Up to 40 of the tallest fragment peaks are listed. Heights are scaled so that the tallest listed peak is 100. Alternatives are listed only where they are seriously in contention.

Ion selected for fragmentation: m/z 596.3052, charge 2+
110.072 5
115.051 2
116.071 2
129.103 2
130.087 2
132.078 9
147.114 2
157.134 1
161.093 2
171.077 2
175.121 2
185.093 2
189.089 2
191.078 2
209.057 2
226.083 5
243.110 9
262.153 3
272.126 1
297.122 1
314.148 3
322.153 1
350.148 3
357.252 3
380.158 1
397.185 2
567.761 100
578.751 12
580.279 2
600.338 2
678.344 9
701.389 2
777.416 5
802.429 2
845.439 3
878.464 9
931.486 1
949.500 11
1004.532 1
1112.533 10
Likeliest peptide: NQATVVSTESR
Estimated probability: 99%
PTMs: none | Molecular formula: C47H82N16O20 | Monoisotopic mass: 1190.5891 Da | Error: +5.6 ppm | Bond coverage: 6 of 10 | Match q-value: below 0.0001 | Species: Candida albicans | Precursor neutral mass: 1190.596 Da | Stretches of unproven order: N1-Q2, V6-E9
Assigned peaks:
110.072 5 ?
115.051 2 ?
116.071 2 ?
129.103 2 ?
130.087 2 ?
132.078 9 ?
147.114 2 ?
157.134 1 ?
161.093 2 ?
171.077 2 ?
175.121 2 y1
185.093 2 ?
189.089 2 ?
191.078 2 ?
209.057 2 ?
226.083 5 b2-NH3
243.110 9 b2
262.153 3 y2
272.126 1 ?
297.122 1 b3-NH3
314.148 3 b3
322.153 1 ?
350.148 3 ?
357.252 3 ?
380.158 1 ?
397.185 2 b4-H2O
567.761 100 ?
578.751 12 ?
580.279 2 ?
600.338 2 ?
678.344 9 y6
701.389 2 ?
777.416 5 y7
802.429 2 ?
845.439 3 ?
878.464 9 y8
931.486 1 y9-H2O
949.500 11 y9
1004.532 1 ?
1112.533 10 ?

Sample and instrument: Source organism: Candida albicans. Sample conditions: material: isolated mitochondria; extract: FASP trypsin digest. Proteins were cut into peptides with trypsin. Fragmentation: HCD; instrument: LTQ Orbitrap Elite.